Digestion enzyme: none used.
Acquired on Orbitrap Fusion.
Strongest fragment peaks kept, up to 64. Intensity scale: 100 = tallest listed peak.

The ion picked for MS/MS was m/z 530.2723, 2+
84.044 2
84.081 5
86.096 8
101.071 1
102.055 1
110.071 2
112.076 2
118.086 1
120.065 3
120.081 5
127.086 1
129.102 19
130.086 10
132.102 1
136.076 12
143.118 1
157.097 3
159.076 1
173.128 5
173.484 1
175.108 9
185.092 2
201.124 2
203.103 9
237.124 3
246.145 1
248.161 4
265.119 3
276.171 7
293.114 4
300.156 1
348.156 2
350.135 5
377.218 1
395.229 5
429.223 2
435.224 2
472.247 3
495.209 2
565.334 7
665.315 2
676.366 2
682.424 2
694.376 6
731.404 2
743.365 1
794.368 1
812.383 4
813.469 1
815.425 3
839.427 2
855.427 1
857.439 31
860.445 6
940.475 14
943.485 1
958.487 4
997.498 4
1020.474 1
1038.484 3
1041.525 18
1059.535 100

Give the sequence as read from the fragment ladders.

The precursor ion (m/z 530.2723, charge 2+) has a neutral mass of 1058.530 Da.

Reading from the C-terminal end, the y series starts at water plus a proton (19.018):
y1 120.065: +101.047 = T
y2 248.161: +128.096 = K
y3 395.229: +147.068 = F
y5 565.334: +170.105 = maybe A + V, or G + L/I; order not shown
y6 694.376: +129.042 = E
y7 857.439: +163.063 = Y
y8 958.487: +101.048 = T
From the last y ion up to MH+: 101.05 = T

b ions, from the N-terminus, starting at a proton (1.007):
b2 203.103: +202.096 = maybe A + M, or C + V, or T + T; order not shown
b4 495.209: +292.106 = maybe E + Y; order not shown
b6 665.315: +170.106 = maybe A + V, or G + L/I; order not shown
b7 812.383: +147.068 = F
b8 940.475: +128.092 = K
From the last b ion to the whole peptide (MH+ - H2O): 101.05 = T

Putting the steps together: TTYE<gap 170.106>FKT. This is not a full sequence.

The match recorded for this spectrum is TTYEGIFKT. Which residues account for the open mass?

GI weighs 170.106, for the gap of 170.106.
Its calculated mass is 1058.528 Da, and the precursor gives 1058.530.

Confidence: secure, 99%
Peak assignments:
84.044: Imm-E-H2O
84.081: Imm-K-NH3
86.096: Imm-L/I
102.055: y1-H2O
120.065: y1
120.081: Imm-F
136.076: Imm-Y
175.108: a2
185.092: b2-H2O
203.103: b2
246.145: y4-NH3++
248.161: y2
300.156: int. EGI
348.156: b3-H2O
350.135: int. YEG
377.218: y3-H2O
395.229: y3
429.223: y7++
495.209: b4
565.334: y5
665.315: b6
676.366: y6-H2O
694.376: y6
794.368: b7-H2O
812.383: b7
839.427: y7-H2O
857.439: y7
940.475: b8
958.487: y8
1059.535: precursor